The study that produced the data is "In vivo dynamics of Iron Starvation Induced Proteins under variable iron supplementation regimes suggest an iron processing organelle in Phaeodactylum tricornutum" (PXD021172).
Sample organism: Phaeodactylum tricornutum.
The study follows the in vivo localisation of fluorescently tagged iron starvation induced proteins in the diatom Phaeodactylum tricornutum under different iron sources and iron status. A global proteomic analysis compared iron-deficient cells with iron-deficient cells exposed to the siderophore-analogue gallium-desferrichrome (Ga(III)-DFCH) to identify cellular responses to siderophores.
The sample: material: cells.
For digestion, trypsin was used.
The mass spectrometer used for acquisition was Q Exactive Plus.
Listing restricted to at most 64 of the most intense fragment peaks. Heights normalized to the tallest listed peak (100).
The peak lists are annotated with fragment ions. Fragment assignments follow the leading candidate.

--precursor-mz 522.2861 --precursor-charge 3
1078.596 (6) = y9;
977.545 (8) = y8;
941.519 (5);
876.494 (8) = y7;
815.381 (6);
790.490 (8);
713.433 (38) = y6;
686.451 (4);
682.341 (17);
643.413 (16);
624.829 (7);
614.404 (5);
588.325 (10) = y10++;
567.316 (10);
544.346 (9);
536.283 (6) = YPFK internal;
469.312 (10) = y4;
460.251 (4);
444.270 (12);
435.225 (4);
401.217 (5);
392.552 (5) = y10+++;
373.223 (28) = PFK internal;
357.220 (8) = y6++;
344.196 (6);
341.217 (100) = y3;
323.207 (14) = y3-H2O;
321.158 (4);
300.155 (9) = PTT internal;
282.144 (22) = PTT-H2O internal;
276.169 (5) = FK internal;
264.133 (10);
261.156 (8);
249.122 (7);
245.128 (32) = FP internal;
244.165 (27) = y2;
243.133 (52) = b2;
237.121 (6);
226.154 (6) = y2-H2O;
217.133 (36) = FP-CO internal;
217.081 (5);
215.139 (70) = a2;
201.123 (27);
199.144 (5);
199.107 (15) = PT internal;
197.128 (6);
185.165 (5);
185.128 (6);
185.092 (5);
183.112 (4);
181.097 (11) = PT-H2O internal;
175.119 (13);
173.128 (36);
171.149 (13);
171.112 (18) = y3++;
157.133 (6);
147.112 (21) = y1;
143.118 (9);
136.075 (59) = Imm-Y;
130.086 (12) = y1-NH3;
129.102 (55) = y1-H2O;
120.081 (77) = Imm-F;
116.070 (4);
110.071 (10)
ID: LEFPTTYPFKPPK - confident, 99%
Molecular formula: C78H113N15O19
Bonds covered: 10 of 12
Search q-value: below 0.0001
From protein: UBC core domain-containing protein (PTTT1_LOCUS20464, A0A8J9SV16)
Residues: 47-59
Order not fixed by the main ion series: L1-E2, P8-F9